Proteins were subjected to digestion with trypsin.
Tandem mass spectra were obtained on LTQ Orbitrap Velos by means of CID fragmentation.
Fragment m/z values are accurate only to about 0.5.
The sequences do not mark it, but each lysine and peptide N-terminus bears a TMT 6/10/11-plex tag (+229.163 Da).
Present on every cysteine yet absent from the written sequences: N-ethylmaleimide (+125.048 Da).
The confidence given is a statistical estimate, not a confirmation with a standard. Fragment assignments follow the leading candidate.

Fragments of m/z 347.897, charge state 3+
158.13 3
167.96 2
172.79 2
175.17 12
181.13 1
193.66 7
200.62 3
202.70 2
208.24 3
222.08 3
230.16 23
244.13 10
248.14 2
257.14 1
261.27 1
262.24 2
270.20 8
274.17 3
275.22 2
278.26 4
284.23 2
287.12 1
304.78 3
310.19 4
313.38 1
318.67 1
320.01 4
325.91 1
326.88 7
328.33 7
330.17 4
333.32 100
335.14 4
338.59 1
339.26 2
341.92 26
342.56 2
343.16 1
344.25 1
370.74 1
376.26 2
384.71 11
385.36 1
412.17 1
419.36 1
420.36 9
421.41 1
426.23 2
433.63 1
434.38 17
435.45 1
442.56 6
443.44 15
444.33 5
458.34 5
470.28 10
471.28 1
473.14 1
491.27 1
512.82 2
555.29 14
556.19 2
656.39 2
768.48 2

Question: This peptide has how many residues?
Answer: Residues: 7.

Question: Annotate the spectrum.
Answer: 175.17 y1+, 274.17 y2+, 458.34 y4+, 555.29 y5+, 278.26 y5++, 193.66 b1++, 244.13 b2++, 384.71 b5++, 434.38 b6++, 158.13 y1-NH3+, 470.28 b2-NH3+, 341.92 p-H2O+++, 471.28 b2-NH3+ M+1, 556.19 y5+ M+1

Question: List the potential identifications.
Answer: RTPIAVR
Confidence: very strong